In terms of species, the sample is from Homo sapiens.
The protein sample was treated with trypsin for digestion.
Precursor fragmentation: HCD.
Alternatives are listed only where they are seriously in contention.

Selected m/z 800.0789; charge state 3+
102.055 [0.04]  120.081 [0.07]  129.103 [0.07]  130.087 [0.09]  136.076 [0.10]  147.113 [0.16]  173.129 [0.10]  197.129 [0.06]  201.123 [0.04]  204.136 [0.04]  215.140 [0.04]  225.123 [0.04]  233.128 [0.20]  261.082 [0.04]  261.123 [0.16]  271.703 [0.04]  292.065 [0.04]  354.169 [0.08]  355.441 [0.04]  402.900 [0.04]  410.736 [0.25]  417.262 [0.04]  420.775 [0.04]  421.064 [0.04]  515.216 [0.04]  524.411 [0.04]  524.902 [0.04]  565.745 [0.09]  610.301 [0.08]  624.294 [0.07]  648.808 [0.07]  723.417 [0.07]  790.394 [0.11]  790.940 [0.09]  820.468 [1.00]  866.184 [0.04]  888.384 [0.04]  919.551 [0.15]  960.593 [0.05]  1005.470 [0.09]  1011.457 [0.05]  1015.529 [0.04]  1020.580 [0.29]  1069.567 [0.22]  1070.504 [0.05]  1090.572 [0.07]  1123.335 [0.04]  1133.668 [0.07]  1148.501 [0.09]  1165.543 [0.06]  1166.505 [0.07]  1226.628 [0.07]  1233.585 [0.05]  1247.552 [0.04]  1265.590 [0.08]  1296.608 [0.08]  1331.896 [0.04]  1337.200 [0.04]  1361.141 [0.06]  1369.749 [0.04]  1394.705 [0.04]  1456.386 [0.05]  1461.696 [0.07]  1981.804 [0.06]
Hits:
  PYPNN[Deamidated]FETTTVITVPTGYRVK, weak
  PYPN[Deamidated]NFETTTVITVPTGYRVK, weak
The site of the modification is ambiguous.
Source protein: Complement C1r subcomponent (C1R, P00736)
Location: 37-57
Organism: Homo sapiens
Peak labels under the best match:
imm(E) 102.055
imm(F) 120.081
y1-H2O 129.103
y1-NH3 130.087
imm(Y) 136.076
y1 147.113
internal TV-CO 173.129
internal VP 197.129
internal TV 201.123
internal IT 215.140
a2 233.128
b2 261.123
y7 2+ 410.736
y6 723.417
y7 820.468
y8 919.551
y9 1020.580
y19 2+ 1069.567
y10 1133.668
b10-H2O 1148.501
b10 1166.505
b11-H2O 1247.552
b11 1265.590
b13-H2O 1461.696